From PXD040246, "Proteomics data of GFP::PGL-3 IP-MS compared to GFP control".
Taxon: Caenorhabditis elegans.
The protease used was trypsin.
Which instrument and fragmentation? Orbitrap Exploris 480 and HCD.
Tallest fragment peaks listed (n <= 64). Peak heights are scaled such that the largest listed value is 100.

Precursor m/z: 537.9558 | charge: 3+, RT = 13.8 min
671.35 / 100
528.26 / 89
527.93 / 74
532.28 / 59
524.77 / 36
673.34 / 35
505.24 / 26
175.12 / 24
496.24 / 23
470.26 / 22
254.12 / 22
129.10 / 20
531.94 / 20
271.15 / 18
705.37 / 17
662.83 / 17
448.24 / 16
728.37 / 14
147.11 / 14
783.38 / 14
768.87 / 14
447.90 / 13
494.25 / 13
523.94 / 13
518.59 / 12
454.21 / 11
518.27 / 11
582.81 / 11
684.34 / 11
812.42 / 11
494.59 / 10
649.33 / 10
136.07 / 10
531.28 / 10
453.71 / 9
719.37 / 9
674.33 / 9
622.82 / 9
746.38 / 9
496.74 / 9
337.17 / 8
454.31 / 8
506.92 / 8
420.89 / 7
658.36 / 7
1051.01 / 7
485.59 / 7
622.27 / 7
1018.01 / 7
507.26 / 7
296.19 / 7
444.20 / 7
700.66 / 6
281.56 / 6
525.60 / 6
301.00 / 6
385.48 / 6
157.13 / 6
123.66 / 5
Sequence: NRPQTSVRPQC(cam)LR
Posterior probability: 99%
Monoisotopic mass: 1610.8423 Da | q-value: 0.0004 | Taxon: Caenorhabditis elegans
Fragment matches: y1 (175.12), b2-NH3 (254.12), b2 (271.15), y5++ (337.17), y11+++ (447.90), y3 (448.24), b8++ (470.26), p-H2O+++ (531.94), p-NH3+++ (532.28), b10++ (582.81), y10++ (622.82), b11++ (662.83), y11++ (671.35), y5 (673.34), b6 (684.34), b12++ (719.37), y6-NH3 (812.42)